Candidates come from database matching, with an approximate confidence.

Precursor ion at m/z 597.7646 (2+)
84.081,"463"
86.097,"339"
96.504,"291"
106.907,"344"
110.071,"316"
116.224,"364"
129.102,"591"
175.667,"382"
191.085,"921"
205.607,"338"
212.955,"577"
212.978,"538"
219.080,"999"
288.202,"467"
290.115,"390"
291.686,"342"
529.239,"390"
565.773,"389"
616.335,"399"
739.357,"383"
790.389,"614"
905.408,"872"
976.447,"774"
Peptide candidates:
1. M[Oxidation]AADC[Propionamide]AQELR: 99%
Theoretical neutral mass: 1193.5169 Da; Bonds covered: 5 of 9; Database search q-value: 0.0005; Source protein: Dehydrogenase/reductase (SDR family) member 1 (DHRS1, Q2KIS4); Residues: 173-182; Organism: Bos taurus; Residues the ladder does not order: M1-A2, A6-E8, L9-R10
Fragment assignments:
86.097 → imm. L/I
191.085 → a2
219.080 → b2
288.202 → y2
290.115 → b3
616.335 → y5
790.389 → y6
905.408 → y7
976.447 → y8

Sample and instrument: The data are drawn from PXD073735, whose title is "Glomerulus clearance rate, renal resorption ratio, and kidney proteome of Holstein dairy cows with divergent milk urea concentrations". Organism of origin: Bos taurus. The sample: strain: German Holstein; material: kidney cortex and medulla; medium: total mixed ration, 15% crude protein. The proteins underwent trypsin digestion. Analysis was carried out on Q Exactive HF.